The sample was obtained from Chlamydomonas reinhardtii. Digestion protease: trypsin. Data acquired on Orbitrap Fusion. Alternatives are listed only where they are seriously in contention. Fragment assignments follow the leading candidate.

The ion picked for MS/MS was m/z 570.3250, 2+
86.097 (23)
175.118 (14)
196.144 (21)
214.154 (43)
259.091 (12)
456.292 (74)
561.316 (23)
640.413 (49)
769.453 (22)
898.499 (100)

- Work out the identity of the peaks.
  - 175.118: y1
- 456.292: y4
- 640.413: y6
- 769.453: y7
- 898.499: y8
- 214.154: a2
- 561.316: precursor-H2O++
- 259.091: internal-EE
- 86.097: L/I immonium

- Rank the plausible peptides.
  QIEEALPALR [99%]

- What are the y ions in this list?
  y1, y4, y6, y7 and y8.

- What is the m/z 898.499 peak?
  m/z: 898.499 | Ion: y8 | Description: the last 8 residues (EEALPALR), charge 1+